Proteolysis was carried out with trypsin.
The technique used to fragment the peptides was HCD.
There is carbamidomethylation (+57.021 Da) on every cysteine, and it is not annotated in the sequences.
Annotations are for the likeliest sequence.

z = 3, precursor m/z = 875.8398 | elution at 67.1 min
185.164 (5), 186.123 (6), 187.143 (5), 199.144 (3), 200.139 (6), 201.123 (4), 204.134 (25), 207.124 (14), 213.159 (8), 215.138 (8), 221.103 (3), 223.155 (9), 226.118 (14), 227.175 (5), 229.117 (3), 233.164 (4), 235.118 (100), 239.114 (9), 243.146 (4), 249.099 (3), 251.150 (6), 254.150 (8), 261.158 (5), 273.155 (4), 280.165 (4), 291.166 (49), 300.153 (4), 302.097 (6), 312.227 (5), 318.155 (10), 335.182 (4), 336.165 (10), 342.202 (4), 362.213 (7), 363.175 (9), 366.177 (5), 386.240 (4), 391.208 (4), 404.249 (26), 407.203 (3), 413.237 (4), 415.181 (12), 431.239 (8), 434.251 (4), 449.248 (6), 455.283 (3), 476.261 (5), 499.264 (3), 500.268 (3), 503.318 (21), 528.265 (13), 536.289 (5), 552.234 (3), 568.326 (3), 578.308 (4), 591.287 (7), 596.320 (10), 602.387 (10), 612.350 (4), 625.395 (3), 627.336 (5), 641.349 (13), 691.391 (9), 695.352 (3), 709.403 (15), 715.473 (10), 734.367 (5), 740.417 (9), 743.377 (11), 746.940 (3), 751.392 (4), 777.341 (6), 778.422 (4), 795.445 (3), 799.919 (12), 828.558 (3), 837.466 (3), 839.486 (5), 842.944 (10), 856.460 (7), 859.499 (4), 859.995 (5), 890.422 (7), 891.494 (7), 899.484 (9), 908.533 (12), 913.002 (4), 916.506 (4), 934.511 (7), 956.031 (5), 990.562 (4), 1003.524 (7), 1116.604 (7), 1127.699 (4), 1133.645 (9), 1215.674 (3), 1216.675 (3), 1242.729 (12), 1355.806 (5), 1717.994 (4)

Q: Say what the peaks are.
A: 204.134: y2 +GK, 291.166: y3 +S, 404.249: y4 +L, 503.318: y5 +V, 602.387: y6 +V, 715.473: y7 +L, 828.558: y8 +I, 1127.699: y11 +ADL, 1242.729: y12 +D, 1355.806: y13 +I, 746.940: y14(2+) +H, 1717.994: y16 +PQ, 859.499: y16(2+), 200.139: b2 +AK, 434.251: b4 +PH, 795.445: b7 +TIF, 908.533: b8 +L, 1133.645: b10 +PQ, 842.944: b15(2+), 899.484: b16(2+) +L, 956.031: b17(2+) +I, 186.123: y2-H2O, 273.155: y3-H2O, 386.240: y4-H2O, 280.165: b3-NH3, 778.422: b7-NH3, 627.336: b11-NH3(2+), 300.153: IDA internal, 302.097: DAD internal, 312.227: LVV internal, 318.155: PHT-H2O internal, 336.165: PHT internal, 342.202: DLI internal, 363.175: PQH internal, 366.177: HID internal, 413.237: ADLI internal, 415.181: IDAD internal, 449.248: PHTI internal, 455.283: DLIL internal, 476.261: LPQH internal, 499.264: HTIF internal, 591.287: PQHID internal, 596.320: PHTIF internal, 709.403: PHTIFL internal, 859.995: y16(2+) iso1

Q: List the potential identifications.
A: AKPHTIFLPQHIDADLILVVLSGK 0.99

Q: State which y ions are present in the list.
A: y2, y3, y4, y5, y6, y7, y8, y11, y12, y13, y14 and y16.

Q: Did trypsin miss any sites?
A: Missed sites: 0.

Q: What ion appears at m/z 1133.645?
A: The peak at m/z 1133.645 is assigned to b10, which represents the first 10 residues (AKPHTIFLPQ), charge 1+.